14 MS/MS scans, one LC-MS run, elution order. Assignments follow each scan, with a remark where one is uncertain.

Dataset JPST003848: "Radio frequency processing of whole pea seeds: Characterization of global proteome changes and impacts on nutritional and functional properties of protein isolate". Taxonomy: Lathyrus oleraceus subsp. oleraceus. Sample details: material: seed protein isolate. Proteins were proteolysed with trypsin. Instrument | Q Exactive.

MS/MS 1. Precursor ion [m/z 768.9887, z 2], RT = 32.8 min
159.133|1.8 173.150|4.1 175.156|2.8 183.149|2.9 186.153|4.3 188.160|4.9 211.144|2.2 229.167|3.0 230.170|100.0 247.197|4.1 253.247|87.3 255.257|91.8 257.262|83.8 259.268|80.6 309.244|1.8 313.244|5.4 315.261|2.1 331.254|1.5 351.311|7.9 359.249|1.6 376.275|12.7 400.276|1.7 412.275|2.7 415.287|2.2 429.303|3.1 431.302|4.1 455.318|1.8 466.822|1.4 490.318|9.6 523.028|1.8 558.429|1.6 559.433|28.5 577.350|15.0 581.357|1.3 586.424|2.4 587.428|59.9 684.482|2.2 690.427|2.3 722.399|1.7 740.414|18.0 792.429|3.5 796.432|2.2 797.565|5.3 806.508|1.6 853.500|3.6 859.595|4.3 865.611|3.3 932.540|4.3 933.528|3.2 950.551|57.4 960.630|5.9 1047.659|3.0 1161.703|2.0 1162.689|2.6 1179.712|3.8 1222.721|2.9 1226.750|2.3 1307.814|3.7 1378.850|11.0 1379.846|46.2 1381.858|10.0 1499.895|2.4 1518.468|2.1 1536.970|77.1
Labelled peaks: y(1)+ 376.275 | y(2)+ 490.318 | y(3)+ 577.350 | y(4)+ 740.414 | y(5)+ 853.500 | y(6)+ 950.551 | b(1)+ 587.428 | b(2)+ 684.482 | b(3)+ 797.565 | b(4)+ 960.630 | b(5)+ 1047.659 | b(6)+ 1161.703 | b(6)++ 581.357 | y(1)-NH3+ 359.249 | y(4)-H2O+ 722.399 | y(6)-H2O+ 932.540 | y(6)-NH3+ 933.528 | a(1)+ 559.433 | precursor+ 1536.970 | tag ion 230.170
Peptide: (+229.16)-K(+229.16)PIYSNK(+229.16)
Confidence: 99%
Chemical formula: C63[13C]12H124N13[15N]3O17
Calculated monoisotopic mass: 1535.9644 Da
Precursor error: -1.0 ppm
Share of listed intensity explained: 44%
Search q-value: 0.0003
Neutral mass: 1535.963 Da

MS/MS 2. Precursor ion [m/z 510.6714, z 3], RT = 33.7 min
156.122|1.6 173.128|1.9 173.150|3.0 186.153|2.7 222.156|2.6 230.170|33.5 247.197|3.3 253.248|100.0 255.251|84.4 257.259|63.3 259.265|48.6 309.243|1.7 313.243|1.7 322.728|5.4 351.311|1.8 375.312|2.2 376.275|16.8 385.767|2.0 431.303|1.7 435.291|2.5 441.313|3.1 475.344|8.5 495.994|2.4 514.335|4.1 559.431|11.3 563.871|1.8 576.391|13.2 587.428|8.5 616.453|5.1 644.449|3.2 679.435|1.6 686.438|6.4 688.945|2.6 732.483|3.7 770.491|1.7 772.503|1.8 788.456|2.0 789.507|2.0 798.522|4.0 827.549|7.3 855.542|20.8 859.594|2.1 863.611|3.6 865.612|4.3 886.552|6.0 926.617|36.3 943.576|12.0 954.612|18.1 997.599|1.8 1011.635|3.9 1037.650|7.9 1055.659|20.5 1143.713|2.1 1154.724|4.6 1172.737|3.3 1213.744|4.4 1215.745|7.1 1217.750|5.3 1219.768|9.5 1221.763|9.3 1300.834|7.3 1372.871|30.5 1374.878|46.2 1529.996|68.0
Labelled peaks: y(1)+ 376.275 | y(2)+ 475.344 | y(3)+ 576.391 | y(5)+ 732.483 | y(6)+ 789.507 | y(7)+ 886.552 | y(8)+ 943.576 | b(1)+ 587.428 | b(2)+ 644.449 | b(2)++ 322.728 | b(4)+ 798.522 | b(5)+ 855.542 | b(6)+ 954.612 | b(7)+ 1055.659 | b(8)+ 1154.724 | b(7)-H2O+ 1037.650 | a(1)+ 559.431 | a(2)+ 616.453 | a(5)+ 827.549 | a(6)+ 926.617 | precursor+ 1529.996 | tag ion 230.170
Peptide: (+229.16)-K(+229.16)GPGGVTVK(+229.16)
Confidence: 99%
Chemical formula: C61[13C]12H127N14[15N]3O17
Calculated monoisotopic mass: 1528.9909 Da
Precursor error: +0.9 ppm
Share of listed intensity explained: 39%
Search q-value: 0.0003
Neutral mass: 1528.992 Da

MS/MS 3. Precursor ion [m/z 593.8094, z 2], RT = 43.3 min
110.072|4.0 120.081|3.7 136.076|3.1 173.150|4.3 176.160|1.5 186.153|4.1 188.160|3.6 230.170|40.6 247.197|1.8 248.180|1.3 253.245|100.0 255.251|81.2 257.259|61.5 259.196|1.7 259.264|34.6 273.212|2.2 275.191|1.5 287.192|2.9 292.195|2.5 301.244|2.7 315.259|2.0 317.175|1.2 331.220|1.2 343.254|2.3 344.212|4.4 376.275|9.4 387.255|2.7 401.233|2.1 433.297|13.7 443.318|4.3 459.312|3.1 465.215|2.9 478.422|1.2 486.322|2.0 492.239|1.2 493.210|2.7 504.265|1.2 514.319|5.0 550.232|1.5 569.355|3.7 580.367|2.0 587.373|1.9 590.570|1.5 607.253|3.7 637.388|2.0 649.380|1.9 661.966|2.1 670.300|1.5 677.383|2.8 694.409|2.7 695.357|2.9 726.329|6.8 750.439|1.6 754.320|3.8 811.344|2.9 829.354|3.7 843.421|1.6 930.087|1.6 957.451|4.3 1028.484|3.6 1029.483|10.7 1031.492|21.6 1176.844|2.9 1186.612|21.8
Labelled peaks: y(1)+ 376.275 | y(2)+ 433.297 | y(3)+ 580.367 | y(4)+ 637.388 | y(5)+ 694.409 | b(1)+ 287.192 | b(2)+ 344.212 | b(3)+ 493.210 | b(4)+ 550.232 | b(5)+ 607.253 | b(6)+ 754.320 | b(7)+ 811.344 | y(5)-NH3+ 677.383 | a(1)+ 259.196 | a(3)+ 465.215 | a(6)+ 726.329 | precursor+ 1186.612 | Imm-F 120.081 | tag ion 230.170
Peptide: [+229.1629]-GGC[+45.9877]GGFGK[+229.1629]
Confidence: 90%
Neutral mass: 1185.604 Da

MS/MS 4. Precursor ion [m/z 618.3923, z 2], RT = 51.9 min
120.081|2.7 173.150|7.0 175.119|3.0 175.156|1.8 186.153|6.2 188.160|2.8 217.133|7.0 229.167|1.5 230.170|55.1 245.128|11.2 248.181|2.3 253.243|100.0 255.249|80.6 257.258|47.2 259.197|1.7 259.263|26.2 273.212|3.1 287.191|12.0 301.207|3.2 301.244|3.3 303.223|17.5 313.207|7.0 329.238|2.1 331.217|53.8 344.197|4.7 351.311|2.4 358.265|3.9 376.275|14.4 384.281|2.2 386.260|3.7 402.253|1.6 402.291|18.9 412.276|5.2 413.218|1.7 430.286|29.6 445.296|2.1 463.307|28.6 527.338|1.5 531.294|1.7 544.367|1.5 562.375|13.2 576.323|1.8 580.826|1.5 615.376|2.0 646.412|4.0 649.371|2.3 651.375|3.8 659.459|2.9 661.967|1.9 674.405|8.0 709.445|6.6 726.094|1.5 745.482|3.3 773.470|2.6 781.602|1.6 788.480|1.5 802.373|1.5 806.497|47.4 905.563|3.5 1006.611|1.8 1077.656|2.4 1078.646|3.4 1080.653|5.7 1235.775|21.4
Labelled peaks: y(1)+ 376.275 | y(2)+ 463.307 | y(3)+ 562.375 | y(4)+ 709.445 | y(5)+ 806.497 | y(6)+ 905.563 | b(1)+ 331.217 | b(2)+ 430.286 | b(3)+ 527.338 | b(4)+ 674.405 | b(5)+ 773.470 | y(1)-H2O+ 358.265 | y(2)-H2O+ 445.296 | y(3)-H2O+ 544.367 | y(5)-H2O+ 788.480 | b(2)-H2O+ 412.276 | a(1)+ 303.223 | a(2)+ 402.291 | a(4)+ 646.412 | a(5)+ 745.482 | precursor+ 1235.775 | VPF internal 344.197 | Imm-F 120.081 | tag ion 230.170
Peptide: (+229.16)-TVPFVSK(+229.16)
Confidence: 99%
Chemical formula: C53[13C]8H100N10[15N]2O14
Calculated monoisotopic mass: 1234.7691 Da
Precursor error: +0.8 ppm
Share of listed intensity explained: 48%
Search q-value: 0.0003
Neutral mass: 1234.770 Da

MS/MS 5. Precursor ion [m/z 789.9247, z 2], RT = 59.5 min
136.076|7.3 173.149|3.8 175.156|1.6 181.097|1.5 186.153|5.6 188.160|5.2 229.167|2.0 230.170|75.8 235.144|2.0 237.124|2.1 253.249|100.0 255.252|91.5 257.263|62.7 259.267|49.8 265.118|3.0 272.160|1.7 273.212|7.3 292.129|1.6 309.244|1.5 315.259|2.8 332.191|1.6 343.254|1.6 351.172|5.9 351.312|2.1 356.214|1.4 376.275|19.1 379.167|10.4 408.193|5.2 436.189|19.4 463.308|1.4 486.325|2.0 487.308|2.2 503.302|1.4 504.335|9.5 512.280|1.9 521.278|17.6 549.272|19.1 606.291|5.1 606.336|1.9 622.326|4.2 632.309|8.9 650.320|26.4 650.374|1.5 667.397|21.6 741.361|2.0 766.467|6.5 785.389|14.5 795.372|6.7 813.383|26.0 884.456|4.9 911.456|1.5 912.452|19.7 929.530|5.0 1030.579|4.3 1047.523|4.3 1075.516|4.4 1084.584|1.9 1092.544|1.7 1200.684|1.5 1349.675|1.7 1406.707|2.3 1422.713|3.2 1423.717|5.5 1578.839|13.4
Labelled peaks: y(1)+ 376.275 | y(2)+ 504.335 | y(3)+ 667.397 | y(4)+ 766.467 | y(5)+ 929.530 | y(6)+ 1030.579 | y(8)+ 1200.684 | b(1)+ 379.167 | b(2)+ 436.189 | b(3)+ 549.272 | b(4)+ 650.320 | b(5)+ 813.383 | b(6)+ 912.452 | b(7)+ 1075.516 | y(2)-H2O+ 486.325 | y(2)-NH3+ 487.308 | y(3)-NH3+ 650.374 | b(4)-H2O+ 632.309 | b(5)-H2O+ 795.372 | a(1)+ 351.172 | a(2)+ 408.193 | a(3)+ 521.278 | a(4)+ 622.326 | a(5)+ 785.389 | a(6)+ 884.456 | a(7)+ 1047.523 | precursor+ 1578.839 | GLT internal 272.160 | Imm-Y 136.076 | tag ion 230.170
Peptide: [+229.1629]-C[+45.9877]GLTYVYQK[+229.1629]
Confidence: 90%
Neutral mass: 1577.835 Da

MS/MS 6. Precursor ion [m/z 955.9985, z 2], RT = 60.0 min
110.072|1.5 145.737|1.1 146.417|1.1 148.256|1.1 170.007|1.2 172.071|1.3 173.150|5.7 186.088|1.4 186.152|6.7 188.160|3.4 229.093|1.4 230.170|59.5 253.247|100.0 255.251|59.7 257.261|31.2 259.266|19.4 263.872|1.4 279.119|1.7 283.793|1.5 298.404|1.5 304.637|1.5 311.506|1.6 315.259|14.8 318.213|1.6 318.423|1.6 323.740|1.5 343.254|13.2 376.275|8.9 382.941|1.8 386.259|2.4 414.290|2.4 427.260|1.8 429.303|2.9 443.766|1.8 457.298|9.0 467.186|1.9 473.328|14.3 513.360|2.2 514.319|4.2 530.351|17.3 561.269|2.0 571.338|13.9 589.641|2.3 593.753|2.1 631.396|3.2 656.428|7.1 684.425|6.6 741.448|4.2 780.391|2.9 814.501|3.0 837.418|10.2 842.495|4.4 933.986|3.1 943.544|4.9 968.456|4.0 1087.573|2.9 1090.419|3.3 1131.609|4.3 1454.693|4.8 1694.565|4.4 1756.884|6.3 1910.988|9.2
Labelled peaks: y(1)+ 376.275 | y(2)+ 473.328 | y(3)+ 530.351 | y(4)+ 631.396 | y(5)+ 780.391 | y(6)+ 837.418 | y(7)+ 968.456 | y(13)+ 1454.693 | b(1)+ 343.254 | b(2)+ 457.298 | b(3)+ 514.319 | b(4)+ 571.338 | b(5)+ 684.425 | b(6)+ 741.448 | b(7)+ 842.495 | b(8)+ 943.544 | b(10)+ 1131.609 | a(1)+ 315.259 | a(2)+ 429.303 | a(5)+ 656.428 | a(7)+ 814.501 | precursor+ 1910.988 | NGG internal 229.093 | tag ion 230.170
Peptide: [+229.1629]-LNGGLGTTMGC[+45.9877]TGPK[+229.1629]
Confidence: 90%
Neutral mass: 1909.982 Da

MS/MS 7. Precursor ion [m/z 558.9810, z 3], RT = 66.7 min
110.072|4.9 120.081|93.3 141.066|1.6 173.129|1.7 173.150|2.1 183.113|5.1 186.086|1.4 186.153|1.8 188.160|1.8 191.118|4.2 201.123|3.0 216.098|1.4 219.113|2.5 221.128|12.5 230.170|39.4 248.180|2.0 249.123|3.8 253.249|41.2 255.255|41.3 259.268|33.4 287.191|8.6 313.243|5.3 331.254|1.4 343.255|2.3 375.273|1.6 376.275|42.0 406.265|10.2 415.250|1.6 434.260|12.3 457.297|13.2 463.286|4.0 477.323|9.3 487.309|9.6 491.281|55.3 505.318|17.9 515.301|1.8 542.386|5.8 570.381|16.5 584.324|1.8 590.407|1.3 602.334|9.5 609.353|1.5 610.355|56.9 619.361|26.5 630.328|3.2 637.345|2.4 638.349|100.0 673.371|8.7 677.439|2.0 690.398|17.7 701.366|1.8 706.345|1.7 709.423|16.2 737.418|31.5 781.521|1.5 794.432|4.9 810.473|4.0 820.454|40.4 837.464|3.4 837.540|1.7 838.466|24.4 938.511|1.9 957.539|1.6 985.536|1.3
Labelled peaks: y(1)+ 376.275 | y(2)+ 505.318 | y(3)+ 619.361 | y(4)+ 690.398 | y(5)+ 837.464 | y(6)+ 938.511 | b(1)+ 287.191 | b(2)+ 434.260 | b(3)+ 491.281 | b(4)+ 638.349 | b(5)+ 737.418 | b(6)+ 838.466 | b(7)+ 985.536 | y(2)-H2O+ 487.309 | y(3)-NH3+ 602.334 | y(4)-NH3+ 673.371 | b(6)-H2O+ 820.454 | a(2)+ 406.265 | a(3)+ 463.286 | a(4)+ 610.355 | a(5)+ 709.423 | a(6)+ 810.473 | a(7)+ 957.539 | VT-CO internal 173.129 | VT-H2O internal 183.113 | AN internal 186.086 | FA-CO internal 191.118 | VT internal 201.123 | FA internal 219.113 | TF-CO internal 221.128 | TF internal 249.123 | Imm-F 120.081 | tag ion 230.170
Peptide: (+229.16)-GFGFVTFANEK(+229.16)
Confidence: 99%
Chemical formula: C74[13C]8H121N15[15N]2O20
Calculated monoisotopic mass: 1673.9183 Da
Precursor error: +1.7 ppm
Share of listed intensity explained: 76%
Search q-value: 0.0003
Neutral mass: 1673.921 Da

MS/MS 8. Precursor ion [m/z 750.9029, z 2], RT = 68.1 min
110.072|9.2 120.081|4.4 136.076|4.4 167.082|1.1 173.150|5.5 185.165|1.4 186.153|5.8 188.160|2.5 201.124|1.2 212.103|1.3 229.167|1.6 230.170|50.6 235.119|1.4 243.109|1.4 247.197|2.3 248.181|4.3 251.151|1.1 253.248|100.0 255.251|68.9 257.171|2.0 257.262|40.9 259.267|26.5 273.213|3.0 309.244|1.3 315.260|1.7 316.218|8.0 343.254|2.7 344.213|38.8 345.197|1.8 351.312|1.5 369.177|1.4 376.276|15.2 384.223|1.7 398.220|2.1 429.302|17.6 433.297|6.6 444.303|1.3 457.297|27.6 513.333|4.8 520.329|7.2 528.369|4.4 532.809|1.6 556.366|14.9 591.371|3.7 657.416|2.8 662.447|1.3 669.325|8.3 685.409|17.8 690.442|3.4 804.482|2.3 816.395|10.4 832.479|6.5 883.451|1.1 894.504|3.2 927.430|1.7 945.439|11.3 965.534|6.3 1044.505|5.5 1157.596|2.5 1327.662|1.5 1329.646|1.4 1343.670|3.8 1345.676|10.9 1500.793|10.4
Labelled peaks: y(1)+ 376.276 | y(2)+ 433.297 | y(3)+ 520.329 | y(4)+ 669.325 | y(5)+ 816.395 | y(6)+ 945.439 | y(7)+ 1044.505 | y(8)+ 1157.596 | b(1)+ 344.213 | b(2)+ 457.297 | b(3)+ 556.366 | b(4)+ 685.409 | b(5)+ 832.479 | y(6)-H2O+ 927.430 | a(1)+ 316.218 | a(2)+ 429.302 | a(3)+ 528.369 | a(4)+ 657.416 | a(5)+ 804.482 | precursor+ 1500.793 | Imm-F 120.081 | tag ion 230.170
Peptide: [+229.1629]-NLVEFC[+45.9877]SGK[+229.1629]
Confidence: 90%
Neutral mass: 1499.791 Da

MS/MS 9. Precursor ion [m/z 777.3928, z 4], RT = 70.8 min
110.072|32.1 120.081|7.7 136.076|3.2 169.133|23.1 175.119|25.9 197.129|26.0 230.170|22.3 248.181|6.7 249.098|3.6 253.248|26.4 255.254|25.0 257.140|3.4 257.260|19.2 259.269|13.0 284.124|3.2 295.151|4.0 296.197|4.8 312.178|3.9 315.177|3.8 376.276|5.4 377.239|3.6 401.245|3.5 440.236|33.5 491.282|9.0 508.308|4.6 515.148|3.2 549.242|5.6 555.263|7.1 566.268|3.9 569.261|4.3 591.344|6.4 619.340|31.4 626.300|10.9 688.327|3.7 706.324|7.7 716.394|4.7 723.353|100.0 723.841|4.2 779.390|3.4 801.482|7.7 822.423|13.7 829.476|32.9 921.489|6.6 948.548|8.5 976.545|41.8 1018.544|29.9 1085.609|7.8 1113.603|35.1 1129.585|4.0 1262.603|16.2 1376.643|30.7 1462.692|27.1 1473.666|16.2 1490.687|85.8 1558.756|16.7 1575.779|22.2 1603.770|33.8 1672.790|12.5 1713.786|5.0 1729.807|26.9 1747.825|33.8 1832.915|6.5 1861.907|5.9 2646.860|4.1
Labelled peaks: y(1)+ 175.119 | y(2)+ 312.178 | y(3)+ 440.236 | y(4)+ 555.263 | y(5)+ 626.300 | y(6)+ 723.353 | y(7)+ 822.423 | y(8)+ 921.489 | y(9)+ 1018.544 | b(1)+ 377.239 | b(2)+ 491.282 | b(3)+ 619.340 | b(4)+ 716.394 | b(5)+ 829.476 | b(6)+ 976.545 | b(7)+ 1113.603 | b(8)+ 1262.603 | b(9)+ 1376.643 | b(10)+ 1490.687 | b(11)+ 1603.770 | b(13)+ 1747.825 | y(2)-NH3+ 295.151 | y(6)-NH3+ 706.324 | y(10)-H2O+ 1129.585 | b(10)-NH3+ 1473.666 | b(12)-H2O+ 1672.790 | b(13)-H2O+ 1729.807 | a(3)+ 591.344 | a(5)+ 801.482 | a(6)+ 948.548 | a(7)+ 1085.609 | a(10)+ 1462.692 | a(11)+ 1575.779 | PV-CO internal 169.133 | PV internal 197.129 | PAD internal 284.124 | PVV internal 296.197 | HC[+45.9877]NN internal 515.148 | PADQH internal 549.242 | Imm-H 110.072 | Imm-F 120.081 | tag ion 230.170
Peptide: [+229.1629]-FNQPIFHC[+45.9877]NNISGLVEPVVPADQHR
Confidence: 90%
Neutral mass: 3105.542 Da

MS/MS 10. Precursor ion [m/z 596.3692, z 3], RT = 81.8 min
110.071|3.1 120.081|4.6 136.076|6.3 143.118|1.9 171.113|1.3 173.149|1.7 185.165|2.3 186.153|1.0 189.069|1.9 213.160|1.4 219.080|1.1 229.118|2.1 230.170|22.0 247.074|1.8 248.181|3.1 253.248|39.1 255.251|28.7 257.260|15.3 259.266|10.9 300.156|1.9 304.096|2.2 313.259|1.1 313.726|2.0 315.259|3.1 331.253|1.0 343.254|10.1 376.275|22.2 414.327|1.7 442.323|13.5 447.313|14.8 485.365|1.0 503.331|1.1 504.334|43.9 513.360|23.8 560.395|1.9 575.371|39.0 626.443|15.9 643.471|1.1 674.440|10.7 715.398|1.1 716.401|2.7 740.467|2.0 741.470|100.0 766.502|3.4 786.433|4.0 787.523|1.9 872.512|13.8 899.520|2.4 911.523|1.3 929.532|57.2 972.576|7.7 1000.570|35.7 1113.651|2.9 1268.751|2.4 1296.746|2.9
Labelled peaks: y(1)+ 376.275 | y(2)+ 447.313 | y(3)+ 504.334 | y(4)+ 575.371 | y(5)+ 674.440 | y(6)+ 787.523 | b(1)+ 343.254 | b(2)+ 442.323 | b(3)+ 513.360 | b(4)+ 626.443 | b(5)+ 741.470 | b(6)+ 872.512 | b(7)+ 929.532 | b(8)+ 1000.570 | b(9)+ 1113.651 | b(7)-H2O+ 911.523 | a(1)+ 315.259 | a(2)+ 414.327 | a(3)+ 485.365 | a(8)+ 972.576 | VA-CO internal 143.118 | VA internal 171.113 | LV-CO internal 185.165 | MG internal 189.069 | LV internal 213.160 | DM-CO internal 219.080 | LD internal 229.118 | DM internal 247.074 | ALD internal 300.156 | DMG internal 304.096 | tag ion 230.170
Peptide: (+229.16)-LVALDMGALVAGAK(+229.16)
Confidence: 99%
Chemical formula: C75[13C]8H145N17[15N]2O21S
Calculated monoisotopic mass: 1786.0792 Da
Precursor error: +3.7 ppm
Share of listed intensity explained: 76%
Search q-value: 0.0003
Neutral mass: 1786.086 Da

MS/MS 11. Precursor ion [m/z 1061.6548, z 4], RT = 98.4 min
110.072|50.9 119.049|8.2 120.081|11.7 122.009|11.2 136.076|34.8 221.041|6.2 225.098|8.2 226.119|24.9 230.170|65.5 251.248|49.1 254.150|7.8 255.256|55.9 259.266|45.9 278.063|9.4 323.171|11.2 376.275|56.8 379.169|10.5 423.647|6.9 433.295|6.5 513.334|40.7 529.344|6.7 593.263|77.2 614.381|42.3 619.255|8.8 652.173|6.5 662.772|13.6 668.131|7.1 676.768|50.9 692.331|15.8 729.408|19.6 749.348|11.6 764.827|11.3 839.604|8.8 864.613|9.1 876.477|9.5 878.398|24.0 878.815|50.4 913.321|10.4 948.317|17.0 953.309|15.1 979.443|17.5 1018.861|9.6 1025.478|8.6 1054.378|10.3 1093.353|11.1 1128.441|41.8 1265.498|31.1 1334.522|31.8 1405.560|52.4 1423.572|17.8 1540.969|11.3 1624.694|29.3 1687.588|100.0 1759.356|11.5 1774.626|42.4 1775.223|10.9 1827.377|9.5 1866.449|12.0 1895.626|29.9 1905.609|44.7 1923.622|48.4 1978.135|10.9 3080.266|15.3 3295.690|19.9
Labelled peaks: y(1)+ 376.275 | y(2)+ 513.334 | y(3)+ 614.381 | y(4)+ 729.408 | y(5)+ 876.477 | y(6)+ 1025.478 | y(11)+ 1624.694 | b(1)+ 379.169 | b(3)+ 593.263 | b(4)+ 692.331 | b(5)+ 749.348 | b(6)+ 878.398 | b(7)+ 979.443 | b(8)+ 1128.441 | b(9)+ 1265.498 | b(10)++ 676.768 | b(11)+ 1423.572 | b(13)+ 1687.588 | b(14)+ 1774.626 | b(15)+ 1923.622 | b(16)++ 1018.861 | b(17)++ 1093.353 | b(10)-H2O+ 1334.522 | b(11)-H2O+ 1405.560 | b(14)-H2O++ 878.815 | b(15)-H2O+ 1905.609 | b(15)-H2O++ 953.309 | a(15)+ 1895.626 | AC[+45.9877] internal 221.041 | HS internal 225.098 | PQ internal 226.119 | QC[+45.9877] internal 278.063 | PPQ internal 323.171 | PQC[+45.9877]QC[+45.9877] internal 652.173 | Imm-H 110.072 | Imm-F 120.081 | Imm-Y 136.076 | tag ion 230.170
Peptide: [+229.1629]-C[+45.9877]VDVGETC[+45.9877]HSAC[+45.9877]DSC[+45.9877]IC[+45.9877]ALSYPPQC[+45.9877]QC[+45.9877]FDTHK[+229.1629]
Confidence: 90%
Neutral mass: 4242.590 Da

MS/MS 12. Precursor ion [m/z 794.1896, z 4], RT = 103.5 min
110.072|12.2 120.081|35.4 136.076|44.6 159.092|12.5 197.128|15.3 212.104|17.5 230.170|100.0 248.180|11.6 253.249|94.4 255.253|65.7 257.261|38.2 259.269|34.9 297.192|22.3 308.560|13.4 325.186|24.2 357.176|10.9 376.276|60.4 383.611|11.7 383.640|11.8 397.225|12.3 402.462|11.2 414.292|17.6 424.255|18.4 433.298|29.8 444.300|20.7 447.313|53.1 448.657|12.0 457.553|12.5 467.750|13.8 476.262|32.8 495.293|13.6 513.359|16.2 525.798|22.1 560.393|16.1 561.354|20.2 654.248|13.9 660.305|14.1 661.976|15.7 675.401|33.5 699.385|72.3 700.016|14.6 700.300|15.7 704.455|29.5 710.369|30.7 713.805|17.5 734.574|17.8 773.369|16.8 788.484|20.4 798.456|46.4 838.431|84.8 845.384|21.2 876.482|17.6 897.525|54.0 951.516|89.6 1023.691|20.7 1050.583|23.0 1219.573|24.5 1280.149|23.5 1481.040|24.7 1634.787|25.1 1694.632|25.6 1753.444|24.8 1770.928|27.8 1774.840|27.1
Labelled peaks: y(1)+ 376.276 | y(2)+ 447.313 | y(3)+ 561.354 | y(4)+ 675.401 | y(5)+ 788.484 | b(4)+ 710.369 | b(5)+ 838.431 | b(6)+ 951.516 | b(7)+ 1050.583 | PGG internal 212.104 | PGGL internal 325.186 | DQL internal 357.176 | PGGLV internal 424.255 | PGGLVA internal 495.293 | Imm-F 120.081 | Imm-Y 136.076 | tag ion 230.170
Peptide: (+229.16)-AFFDQLVLLDSSYPGGLVAYINNAK(+229.16)
Confidence: 90%
Chemical formula: C143[13C]8H231N31[15N]2O41
Calculated monoisotopic mass: 3172.7214 Da
Precursor error: +2.5 ppm
Share of listed intensity explained: 37%
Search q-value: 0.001
Neutral mass: 3172.729 Da
Apparently also in the isolation window: (+229.16)-LSPGDVVIIPAGHPVAISASSNLNLVGFGINAENNQR, 5+, precursor 794.84. Ions: y(5)+ 660.305 | b(5)+ 699.385 | b(6)+ 798.456 | y(7)+ 845.384 | b(7)+ 897.525

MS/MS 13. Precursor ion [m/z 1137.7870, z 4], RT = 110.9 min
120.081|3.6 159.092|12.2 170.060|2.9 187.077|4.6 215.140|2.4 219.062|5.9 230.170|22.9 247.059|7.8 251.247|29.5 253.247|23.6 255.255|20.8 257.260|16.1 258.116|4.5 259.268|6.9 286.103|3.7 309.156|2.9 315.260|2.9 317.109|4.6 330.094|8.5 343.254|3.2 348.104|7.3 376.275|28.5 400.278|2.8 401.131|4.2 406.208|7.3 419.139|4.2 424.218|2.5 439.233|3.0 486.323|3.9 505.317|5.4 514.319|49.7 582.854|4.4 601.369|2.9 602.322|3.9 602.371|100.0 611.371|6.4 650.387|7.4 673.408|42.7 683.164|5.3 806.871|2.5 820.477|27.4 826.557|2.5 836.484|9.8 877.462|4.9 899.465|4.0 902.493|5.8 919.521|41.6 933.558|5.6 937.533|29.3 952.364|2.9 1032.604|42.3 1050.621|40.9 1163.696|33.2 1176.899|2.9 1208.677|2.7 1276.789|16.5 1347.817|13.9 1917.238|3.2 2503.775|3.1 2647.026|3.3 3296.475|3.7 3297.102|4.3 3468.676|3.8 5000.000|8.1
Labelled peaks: y(1)+ 376.275 | y(2)+ 505.317 | y(3)+ 602.371 | y(4)+ 673.408 | y(5)+ 820.477 | y(6)+ 933.558 | y(9)+ 1208.677 | b(1)+ 343.254 | b(2)+ 400.278 | b(3)+ 514.319 | b(4)+ 611.371 | b(6)+ 836.484 | b(7)+ 937.533 | b(8)+ 1050.621 | b(9)+ 1163.696 | b(10)+ 1276.789 | b(11)+ 1347.817 | b(7)-H2O+ 919.521 | b(8)-H2O+ 1032.604 | a(1)+ 315.260 | a(3)+ 486.323 | TL internal 215.140 | NPP internal 309.156 | SND internal 317.109 | PC[+45.9877]T-H2O internal 330.094 | PC[+45.9877]T internal 348.104 | PC[+45.9877]TA internal 419.139 | PPQT internal 424.218 | PPQTLL internal 650.387 | PC[+45.9877]TAC[+45.9877]D internal 683.164 | Imm-F 120.081 | Imm-W 159.092 | tag ion 230.170
Peptide: [+229.1629]-IGNPPQTLLLAMDTSNDAAWIPC[+45.9877]TAC[+45.9877]DGC[+45.9877]SSTLFAPEK[+229.1629]
Confidence: 90%
Neutral mass: 4547.119 Da

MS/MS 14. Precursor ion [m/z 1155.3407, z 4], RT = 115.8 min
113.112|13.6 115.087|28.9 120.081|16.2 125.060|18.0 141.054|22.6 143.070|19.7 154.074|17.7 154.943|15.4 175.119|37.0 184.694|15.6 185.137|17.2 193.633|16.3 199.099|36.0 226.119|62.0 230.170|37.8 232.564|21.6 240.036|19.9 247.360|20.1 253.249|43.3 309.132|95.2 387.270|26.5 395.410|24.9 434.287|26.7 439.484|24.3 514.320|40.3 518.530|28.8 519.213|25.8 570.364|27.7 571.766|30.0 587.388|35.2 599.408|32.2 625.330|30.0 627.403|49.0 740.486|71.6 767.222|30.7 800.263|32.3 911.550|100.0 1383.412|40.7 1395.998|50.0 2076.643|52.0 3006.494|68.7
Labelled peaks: y(1)+ 175.119 | y(3)+ 387.270 | y(5)+ 587.388 | b(3)+ 514.320 | b(4)+ 627.403 | b(5)+ 740.486 | b(7)+ 911.550 | y(5)-NH3+ 570.364 | a(4)+ 599.408 | Imm-F 120.081 | tag ion 230.170
Peptide: (+229.16)-INGLLGNIDANTGDPQVGWDTDQFLVDIQEATM(+15.99)IMLSVIR
Confidence: 35%
Alternative assignments: (+229.16)-INGLLGNIDANTGDPQVGWDTDQFLVDIQEATMIM(+15.99)LSVIR [25%]; none of these [40%]
Neutral mass: 4617.334 Da